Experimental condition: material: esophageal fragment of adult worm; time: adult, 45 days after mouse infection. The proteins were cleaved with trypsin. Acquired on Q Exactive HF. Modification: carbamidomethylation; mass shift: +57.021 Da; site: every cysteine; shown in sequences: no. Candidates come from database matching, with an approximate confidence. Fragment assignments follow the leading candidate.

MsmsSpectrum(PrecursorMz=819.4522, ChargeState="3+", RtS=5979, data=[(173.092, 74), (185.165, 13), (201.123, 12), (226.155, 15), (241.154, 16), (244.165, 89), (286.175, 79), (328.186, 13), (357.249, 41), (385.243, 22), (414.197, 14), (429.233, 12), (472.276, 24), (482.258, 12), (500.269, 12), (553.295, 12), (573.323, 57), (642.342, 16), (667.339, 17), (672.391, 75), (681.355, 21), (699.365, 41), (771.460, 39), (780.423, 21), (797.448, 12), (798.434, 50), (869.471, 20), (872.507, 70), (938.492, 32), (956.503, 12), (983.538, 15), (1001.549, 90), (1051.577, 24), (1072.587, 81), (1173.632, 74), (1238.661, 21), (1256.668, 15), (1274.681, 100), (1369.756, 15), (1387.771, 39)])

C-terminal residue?
Lysine, symbol K.

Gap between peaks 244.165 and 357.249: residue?
Gap 113.084: leucine or isoleucine (L/I), residue mass 113.084.

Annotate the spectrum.
244.165  y2 +PK
357.249  y3 +L
472.276  y4 +D
573.323  y5 +T
672.391  y6 +V
771.460  y7 +V
872.507  y8 +T
1001.549  y9 +E
1072.587  y10 +A
1173.632  y11 +T
1274.681  y12 +T
1387.771  y13 +L
173.092  b2 +TA
286.175  b3 +L
385.243  b4 +V
500.269  b5 +D
642.342  b7 +AA
699.365  b8 +G
798.434  b9 +V
869.471  b10 +A
956.503  b11 +S
226.155  y2-H2O
328.186  y6-NH3++
983.538  y9-H2O
1256.668  y12-H2O
1369.756  y13-H2O
482.258  b5-H2O
553.295  b6-H2O
681.355  b8-H2O
780.423  b9-H2O
938.492  b11-H2O
1051.577  b12-H2O
201.123  internal SL
429.233  internal ETVV

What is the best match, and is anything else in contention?
1. TALVDAAGVASLLTTAETVVTDLPK (prob. 99%)

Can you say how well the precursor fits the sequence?
The m/z calculates to 819.4547, so the error is -3.0 ppm.

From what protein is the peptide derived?
Heat shock protein HSP60, putative (A0A3Q0KC41), residues 525 to 549; the same sequence is also encoded elsewhere (other genes: 1).

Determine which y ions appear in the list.
y2, y3, y4, y5, y6, y7, y8, y9, y10, y11, y12 and y13.